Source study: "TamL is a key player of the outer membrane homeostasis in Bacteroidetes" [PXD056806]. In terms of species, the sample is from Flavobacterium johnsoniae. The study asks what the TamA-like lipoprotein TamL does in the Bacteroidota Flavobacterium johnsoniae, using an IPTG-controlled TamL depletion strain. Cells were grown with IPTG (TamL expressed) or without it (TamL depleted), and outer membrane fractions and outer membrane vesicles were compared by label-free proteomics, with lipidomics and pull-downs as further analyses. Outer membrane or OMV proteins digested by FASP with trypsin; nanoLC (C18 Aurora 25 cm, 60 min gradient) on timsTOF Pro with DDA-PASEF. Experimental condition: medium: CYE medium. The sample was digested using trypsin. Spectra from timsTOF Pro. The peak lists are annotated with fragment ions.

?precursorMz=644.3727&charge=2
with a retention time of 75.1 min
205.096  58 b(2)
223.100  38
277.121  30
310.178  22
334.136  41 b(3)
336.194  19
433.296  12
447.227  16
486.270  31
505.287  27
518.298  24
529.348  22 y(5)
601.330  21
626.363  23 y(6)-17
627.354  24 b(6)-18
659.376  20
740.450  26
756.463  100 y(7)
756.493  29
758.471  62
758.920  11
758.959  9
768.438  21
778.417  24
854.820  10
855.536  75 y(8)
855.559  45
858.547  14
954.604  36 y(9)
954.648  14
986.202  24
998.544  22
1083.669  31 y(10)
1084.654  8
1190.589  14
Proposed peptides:
- GFEVVLNAGIIR (confidence 90%)
Mods: none
Molecular formula: C59H98N16O16
Monoisotopic mass: 1286.7347 Da
Mass error: -3.0 ppm
Explained intensity: 41%
Protein's organism: Flavobacterium johnsoniae
Precursor neutral mass: 1286.731 Da